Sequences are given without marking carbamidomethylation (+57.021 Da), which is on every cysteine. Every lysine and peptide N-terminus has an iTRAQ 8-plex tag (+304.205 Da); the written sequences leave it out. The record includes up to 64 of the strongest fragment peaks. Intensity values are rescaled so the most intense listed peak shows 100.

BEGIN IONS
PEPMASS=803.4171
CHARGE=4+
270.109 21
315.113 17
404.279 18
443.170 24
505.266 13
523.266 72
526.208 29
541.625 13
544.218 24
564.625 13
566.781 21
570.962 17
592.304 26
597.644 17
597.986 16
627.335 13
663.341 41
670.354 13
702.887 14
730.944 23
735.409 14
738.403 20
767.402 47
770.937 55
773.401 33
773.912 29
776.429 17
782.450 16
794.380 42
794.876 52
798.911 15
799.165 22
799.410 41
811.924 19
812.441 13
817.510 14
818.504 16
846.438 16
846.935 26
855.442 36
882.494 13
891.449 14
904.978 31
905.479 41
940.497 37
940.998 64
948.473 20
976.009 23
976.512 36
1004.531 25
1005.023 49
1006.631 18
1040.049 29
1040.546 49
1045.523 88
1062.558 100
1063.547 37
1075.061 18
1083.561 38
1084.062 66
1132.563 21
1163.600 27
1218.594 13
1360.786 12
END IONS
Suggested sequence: VDVDTGRPLFAM(+15.99)SVAAGASPGDLASGVSSR
ID confidence: 99%
Alternative assignments: -
Calculated mass: 3209.6293 Da
Cleavages seen: 17 of 29
Protein's organism: Phaeodactylum tricornutum
Measured neutral mass: 3209.639 Da
Residues the ladder does not order: D2-F10, G26-R30
Peak labels: 1045.523 (y11); 523.266 (y11^2+); 1084.062 (b19^2+ iso1); 940.998 (b15^2+ iso1); 1040.546 (b18^2+ iso1); 663.341 (y7); 905.479 (b14^2+ iso1); 799.410 (p-17^4+ iso1); 1083.561 (b19^2+); 940.497 (b15^2+); 976.512 (b16^2+ iso1); 855.442 (b13^2+); 904.978 (b14^2+); 1040.049 (b18^2+); 846.935 (b13-17^2+); 592.304 (y6); 1004.531 (b17^2+); 976.009 (b16^2+); 799.165 (p-17^4+); 566.781 (y12^2+); 270.109 (int(PGD)); 1132.563 (y12); 738.403 (b11^2+); 948.473 (y10); 811.924 (b12^2+); 404.279 (b1); 1075.061 (b19-17^2+); 776.429 (y8); 846.438 (b13-18^2+); 798.911 (p-18^4+); 702.887 (b10^2+); 891.449 (y9); 505.266 (y5)

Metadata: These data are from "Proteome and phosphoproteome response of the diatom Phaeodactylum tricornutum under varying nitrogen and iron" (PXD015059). Species sampled: Phaeodactylum tricornutum. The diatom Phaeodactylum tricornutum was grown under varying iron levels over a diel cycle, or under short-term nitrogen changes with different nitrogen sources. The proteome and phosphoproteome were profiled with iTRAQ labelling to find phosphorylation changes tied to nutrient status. Conditions of this sample: material: cells. Digestion: trypsin. Instrument used: LTQ Orbitrap Velos.